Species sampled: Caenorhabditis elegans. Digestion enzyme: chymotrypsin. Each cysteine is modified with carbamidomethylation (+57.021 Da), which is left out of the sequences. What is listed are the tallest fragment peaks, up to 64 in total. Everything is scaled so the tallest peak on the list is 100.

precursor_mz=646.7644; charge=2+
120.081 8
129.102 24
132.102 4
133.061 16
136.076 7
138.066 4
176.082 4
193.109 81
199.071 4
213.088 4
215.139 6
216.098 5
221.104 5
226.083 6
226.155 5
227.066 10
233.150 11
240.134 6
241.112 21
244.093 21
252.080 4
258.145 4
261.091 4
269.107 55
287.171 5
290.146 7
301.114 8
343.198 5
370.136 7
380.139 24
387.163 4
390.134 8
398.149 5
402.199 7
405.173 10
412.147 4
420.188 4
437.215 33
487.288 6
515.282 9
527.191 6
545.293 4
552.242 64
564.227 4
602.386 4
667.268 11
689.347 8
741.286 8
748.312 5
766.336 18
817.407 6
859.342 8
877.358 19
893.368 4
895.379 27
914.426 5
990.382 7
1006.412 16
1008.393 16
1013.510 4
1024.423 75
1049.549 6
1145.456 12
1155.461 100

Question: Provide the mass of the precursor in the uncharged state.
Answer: With 1.00728 as the proton mass, (m/z − 1.00728) × 2 = 1291.514 Da.

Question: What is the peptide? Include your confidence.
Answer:
1. HMEEVDDRDF [high]

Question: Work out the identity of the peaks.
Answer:
mz,ion
120.08,imm. F
241.11,a2
261.09,internal ME
269.11,b2
380.14,b3-H2O
387.16,internal DDR
390.13,internal MEE
398.15,b3
420.19,y3-NH3
437.22,y3
527.19,b4
552.24,y4
564.23,b9²⁺
667.27,y5
741.29,b6
766.34,y6
895.38,y7
1006.41,y8-H2O
1024.42,y8
1155.46,y9